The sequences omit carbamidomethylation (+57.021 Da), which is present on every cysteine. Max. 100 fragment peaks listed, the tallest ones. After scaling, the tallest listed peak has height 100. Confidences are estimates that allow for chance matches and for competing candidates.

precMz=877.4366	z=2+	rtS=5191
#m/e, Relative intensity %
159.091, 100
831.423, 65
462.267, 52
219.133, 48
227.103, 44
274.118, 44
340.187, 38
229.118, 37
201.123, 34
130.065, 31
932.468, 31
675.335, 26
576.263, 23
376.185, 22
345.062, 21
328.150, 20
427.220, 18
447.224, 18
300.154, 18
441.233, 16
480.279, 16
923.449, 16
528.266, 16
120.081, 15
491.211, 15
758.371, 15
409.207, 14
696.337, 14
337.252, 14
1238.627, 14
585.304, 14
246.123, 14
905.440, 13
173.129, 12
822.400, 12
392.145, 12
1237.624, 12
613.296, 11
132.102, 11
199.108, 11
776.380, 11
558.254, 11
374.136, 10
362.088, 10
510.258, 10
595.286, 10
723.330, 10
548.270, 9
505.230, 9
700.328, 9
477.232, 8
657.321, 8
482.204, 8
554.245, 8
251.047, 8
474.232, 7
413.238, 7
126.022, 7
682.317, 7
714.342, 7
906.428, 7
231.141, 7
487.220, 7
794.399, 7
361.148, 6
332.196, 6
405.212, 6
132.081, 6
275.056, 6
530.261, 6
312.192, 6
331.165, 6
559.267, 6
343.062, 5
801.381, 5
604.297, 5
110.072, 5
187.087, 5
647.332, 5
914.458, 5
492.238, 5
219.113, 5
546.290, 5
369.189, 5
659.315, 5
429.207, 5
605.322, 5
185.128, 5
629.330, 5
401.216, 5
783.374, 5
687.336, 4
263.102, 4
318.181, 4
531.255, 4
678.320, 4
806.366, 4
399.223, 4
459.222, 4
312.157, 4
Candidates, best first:
* VEFDLAFTPEISWSL (prob. 0.99)
Formula: C84H120N16O25; Precursor mass error: -1.4 ppm; Share of listed intensity explained: 50%; Bonds covered: 12 of 14; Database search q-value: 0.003; Protein's organism: Mus musculus; Measured neutral mass: 1752.859 Da; Specificity: one end was not made by the enzyme
Peak annotations: 120.081: Imm-F, 132.102: y1, 159.091: Imm-W, 201.123: a2, 219.133: y2, 229.118: b2, 300.154: internal DLA, 328.150: internal TPE, 332.196: internal LAF, 340.187: internal PEI, 361.148: internal SWS, 374.136: internal EFD-H2O, 376.185: b3, 392.145: internal EFD, 405.212: y3, 427.220: internal PEIS, 441.233: internal TPEI, 447.224: internal FDLA, 474.232: y4-H2O, 491.211: b4, 492.238: y4, 505.230: internal EFDL, 604.297: b5, 605.322: y5, 613.296: internal PEISW, 657.321: b6-H2O, 675.335: b6, 700.328: internal PEISWS, 822.400: b7, 831.423: y7, 905.440: b8-H2O, 914.458: y8-H2O, 923.449: b8, 932.468: y8

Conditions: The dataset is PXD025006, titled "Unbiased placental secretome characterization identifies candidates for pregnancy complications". The specimen is from Mus musculus. Digested with trypsin. Tandem mass spectra were obtained on Q Exactive.